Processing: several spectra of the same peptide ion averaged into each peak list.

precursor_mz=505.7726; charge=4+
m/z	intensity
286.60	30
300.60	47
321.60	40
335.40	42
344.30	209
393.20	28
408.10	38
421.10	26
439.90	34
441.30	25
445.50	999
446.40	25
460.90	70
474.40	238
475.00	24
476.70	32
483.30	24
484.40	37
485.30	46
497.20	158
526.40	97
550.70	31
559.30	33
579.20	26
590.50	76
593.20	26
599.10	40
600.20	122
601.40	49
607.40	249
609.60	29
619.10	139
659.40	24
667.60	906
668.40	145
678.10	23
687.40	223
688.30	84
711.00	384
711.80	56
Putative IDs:
  KPQFVSPGQMGNIVDKFK | 90%
Cleavages seen: 5 of 17
Peak annotations:
344.30: b6 2+
445.50: y12 3+
474.40: y13 3+
483.30: b4-H2O
485.30: b9 2+
526.40: y9 2+
590.50: y10 2+
600.20: b5
619.10: y11 2+
667.60: y12 2+
687.40: b6
688.30: b6 13C
711.00: y13 2+

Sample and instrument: In terms of species, the sample is from Escherichia coli. These are CID spectra. MS2 resolution: low (0.5 m/z tolerance).